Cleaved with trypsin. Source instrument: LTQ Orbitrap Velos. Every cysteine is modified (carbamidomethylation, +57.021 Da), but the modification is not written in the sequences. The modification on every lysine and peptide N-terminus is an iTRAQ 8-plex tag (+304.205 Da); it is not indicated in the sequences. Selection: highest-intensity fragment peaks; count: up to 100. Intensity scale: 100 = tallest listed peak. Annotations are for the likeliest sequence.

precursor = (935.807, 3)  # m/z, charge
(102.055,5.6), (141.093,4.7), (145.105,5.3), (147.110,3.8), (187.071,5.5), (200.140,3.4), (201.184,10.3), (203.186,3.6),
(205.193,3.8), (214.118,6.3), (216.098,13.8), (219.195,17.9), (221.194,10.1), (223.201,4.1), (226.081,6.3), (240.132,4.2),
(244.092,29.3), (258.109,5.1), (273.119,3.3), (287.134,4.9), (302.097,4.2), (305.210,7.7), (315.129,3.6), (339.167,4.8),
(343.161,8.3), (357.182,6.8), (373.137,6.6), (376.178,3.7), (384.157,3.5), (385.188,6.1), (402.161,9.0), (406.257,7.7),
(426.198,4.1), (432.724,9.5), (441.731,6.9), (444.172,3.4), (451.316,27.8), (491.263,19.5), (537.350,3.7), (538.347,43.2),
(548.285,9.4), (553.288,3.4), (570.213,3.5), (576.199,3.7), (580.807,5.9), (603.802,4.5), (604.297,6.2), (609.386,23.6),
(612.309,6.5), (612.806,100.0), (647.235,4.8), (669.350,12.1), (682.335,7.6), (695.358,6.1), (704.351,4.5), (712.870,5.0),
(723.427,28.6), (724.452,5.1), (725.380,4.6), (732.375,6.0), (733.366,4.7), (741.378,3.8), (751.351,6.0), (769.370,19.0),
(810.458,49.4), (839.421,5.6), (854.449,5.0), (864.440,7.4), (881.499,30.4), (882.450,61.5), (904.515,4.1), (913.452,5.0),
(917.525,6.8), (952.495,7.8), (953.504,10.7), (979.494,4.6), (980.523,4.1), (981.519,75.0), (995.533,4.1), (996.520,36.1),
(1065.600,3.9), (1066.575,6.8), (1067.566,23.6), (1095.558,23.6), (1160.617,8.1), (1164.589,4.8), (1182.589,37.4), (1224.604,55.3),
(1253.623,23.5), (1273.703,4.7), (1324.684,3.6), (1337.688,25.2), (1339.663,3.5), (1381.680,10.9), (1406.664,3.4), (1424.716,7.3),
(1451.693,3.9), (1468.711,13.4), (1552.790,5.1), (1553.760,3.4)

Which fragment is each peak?
102.055 → immonium E
187.071 → AD internal
214.118 → VN internal
216.098 → SGA internal
226.081 → NE-18 internal
244.092 → NE internal
258.109 → AAD internal
273.119 → ASN internal
287.134 → SGAA internal
302.097 → DAD internal
305.210 → cleaved tag
315.129 → GAAD internal
343.161 → VNE internal
406.257 → b1
451.316 → y1
538.347 → y2
553.288 → b2
609.386 → y3
682.335 → b3
723.427 → y4
751.351 → b4-18
769.370 → b4
810.458 → y5
864.440 → b5-18
881.499 → y6
882.450 → b5
917.525 → b6-64
979.494 → y7-17
981.519 → b6
996.520 → y7
1067.566 → y8
1095.558 → b7
1182.589 → y9
1224.604 → b8
1253.623 → y10
1337.688 → b9
1381.680 → y12
1424.716 → b10
1451.693 → y13-17
1468.711 → y13
1552.790 → b12

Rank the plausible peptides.
TM(ox)ESLVNELSGAADADASNASK (0.99)

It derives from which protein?
Uncharacterized protein (PHATRDRAFT_31963, B7FPU2), residues 176 to 197.

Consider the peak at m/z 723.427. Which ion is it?
mz=723.427; ion=y4; description=the last 4 residues (NASK), charge 1+

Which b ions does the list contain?
b1, b2, b3, b4, b5, b6, b7, b8, b9, b10 and b12.